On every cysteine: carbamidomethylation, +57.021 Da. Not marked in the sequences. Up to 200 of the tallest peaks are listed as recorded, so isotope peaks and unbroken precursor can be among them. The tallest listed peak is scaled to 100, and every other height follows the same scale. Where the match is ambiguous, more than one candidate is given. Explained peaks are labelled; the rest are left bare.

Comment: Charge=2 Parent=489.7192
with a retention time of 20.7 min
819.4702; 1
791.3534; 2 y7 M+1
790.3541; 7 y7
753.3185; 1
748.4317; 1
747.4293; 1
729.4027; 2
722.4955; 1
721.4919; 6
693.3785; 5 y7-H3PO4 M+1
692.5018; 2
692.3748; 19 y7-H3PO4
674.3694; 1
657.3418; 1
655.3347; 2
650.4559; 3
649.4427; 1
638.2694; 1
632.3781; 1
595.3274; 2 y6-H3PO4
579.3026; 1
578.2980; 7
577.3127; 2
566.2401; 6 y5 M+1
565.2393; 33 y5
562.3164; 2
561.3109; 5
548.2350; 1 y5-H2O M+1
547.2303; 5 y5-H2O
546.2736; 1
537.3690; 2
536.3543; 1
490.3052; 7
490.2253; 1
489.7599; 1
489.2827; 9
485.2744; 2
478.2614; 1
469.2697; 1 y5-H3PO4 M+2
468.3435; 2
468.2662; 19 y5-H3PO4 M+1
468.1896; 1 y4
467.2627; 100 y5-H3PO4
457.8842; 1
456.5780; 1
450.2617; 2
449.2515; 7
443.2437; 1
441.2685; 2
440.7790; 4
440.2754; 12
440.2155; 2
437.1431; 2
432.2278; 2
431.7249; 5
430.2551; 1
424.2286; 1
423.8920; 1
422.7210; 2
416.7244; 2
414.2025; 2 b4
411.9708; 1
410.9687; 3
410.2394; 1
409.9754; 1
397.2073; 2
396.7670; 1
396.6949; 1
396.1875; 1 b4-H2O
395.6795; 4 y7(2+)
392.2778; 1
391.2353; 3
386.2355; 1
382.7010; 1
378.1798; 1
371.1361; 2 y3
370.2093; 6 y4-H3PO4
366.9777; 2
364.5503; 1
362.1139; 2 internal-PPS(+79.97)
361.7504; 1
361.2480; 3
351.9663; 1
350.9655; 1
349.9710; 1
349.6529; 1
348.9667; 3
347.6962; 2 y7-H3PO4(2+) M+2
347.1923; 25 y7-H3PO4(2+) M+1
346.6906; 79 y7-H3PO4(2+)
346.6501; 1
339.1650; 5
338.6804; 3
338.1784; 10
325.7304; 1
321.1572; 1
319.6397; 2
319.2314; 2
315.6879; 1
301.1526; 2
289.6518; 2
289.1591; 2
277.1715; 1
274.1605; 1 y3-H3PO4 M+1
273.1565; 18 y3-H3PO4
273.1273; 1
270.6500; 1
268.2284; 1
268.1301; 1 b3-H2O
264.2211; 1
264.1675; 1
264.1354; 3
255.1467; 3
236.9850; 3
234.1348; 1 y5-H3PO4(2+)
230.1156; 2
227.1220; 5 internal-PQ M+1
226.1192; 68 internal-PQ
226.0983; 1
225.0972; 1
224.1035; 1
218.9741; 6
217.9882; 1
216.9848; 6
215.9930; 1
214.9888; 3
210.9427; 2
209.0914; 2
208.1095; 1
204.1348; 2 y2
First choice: STPQPPS(+79.97)GK
Confidence: 99%
Other possibilities: none found
Modifications: phosphorylation on S7
Chemical formula: C38H64N11O17P
Calculated monoisotopic mass: 977.4219 Da
Mass error: +2.0 ppm
Explained intensity: 65%
Cleavages seen: 5 of 8
Protein: General transcription factor IIF subunit 1 (GTF2F1, P35269)
Taxon: Homo sapiens
Measured neutral mass: 977.424 Da
Order not shown by the fragments: S1-T2, P3-Q4, G8-K9

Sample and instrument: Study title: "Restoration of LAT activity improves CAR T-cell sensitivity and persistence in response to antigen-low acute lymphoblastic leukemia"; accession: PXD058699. Sample origin: Homo sapiens. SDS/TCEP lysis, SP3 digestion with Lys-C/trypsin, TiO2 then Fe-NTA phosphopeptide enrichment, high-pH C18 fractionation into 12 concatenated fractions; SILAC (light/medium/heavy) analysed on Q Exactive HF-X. The sample: strain: Jurkat (CD22BBz CAR clone) co-incubated with NALM6; material: cells; time: 15 min co-incubation; extract: phosphopeptides (TiO2 and Fe-NTA enrichment); fraction: high pH fraction 11. The proteins underwent trypsin digestion. The peptide ions were fragmented by HCD; the mass spectrometer was Q Exactive HF-X.